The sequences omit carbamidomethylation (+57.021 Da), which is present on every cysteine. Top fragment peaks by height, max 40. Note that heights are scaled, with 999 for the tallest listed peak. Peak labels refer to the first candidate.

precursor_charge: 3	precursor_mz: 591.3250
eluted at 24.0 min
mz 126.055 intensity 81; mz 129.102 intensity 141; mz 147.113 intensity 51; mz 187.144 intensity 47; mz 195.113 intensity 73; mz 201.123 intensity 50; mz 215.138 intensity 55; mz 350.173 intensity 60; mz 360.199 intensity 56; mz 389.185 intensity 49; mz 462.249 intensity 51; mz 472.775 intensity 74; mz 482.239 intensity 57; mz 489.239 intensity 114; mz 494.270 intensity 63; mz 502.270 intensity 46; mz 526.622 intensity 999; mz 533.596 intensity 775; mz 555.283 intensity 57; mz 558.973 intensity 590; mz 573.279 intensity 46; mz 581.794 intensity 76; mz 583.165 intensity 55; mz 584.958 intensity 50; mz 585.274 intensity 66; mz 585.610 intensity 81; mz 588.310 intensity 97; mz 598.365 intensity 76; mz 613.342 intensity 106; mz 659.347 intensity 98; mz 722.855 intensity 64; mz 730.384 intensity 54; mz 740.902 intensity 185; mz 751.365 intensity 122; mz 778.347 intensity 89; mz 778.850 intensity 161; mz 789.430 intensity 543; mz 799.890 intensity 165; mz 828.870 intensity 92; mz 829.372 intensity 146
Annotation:
* 195.11 = b2+
* 472.78 = y9++
* 494.27 = y15+++
* 526.62 = y16+++
* 558.97 = y17+++
* 613.34 = y12++
* 740.90 = y15++
* 789.43 = y16++
Leading candidate: PPPPSAPPSPPGPPPRAR
How sure: 0.60

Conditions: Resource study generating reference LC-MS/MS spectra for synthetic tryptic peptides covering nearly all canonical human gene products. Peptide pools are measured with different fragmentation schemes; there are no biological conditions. Experimental condition: run type: standard. Which fragmentation method? HCD. No biological sample was used; the peptides were synthesised.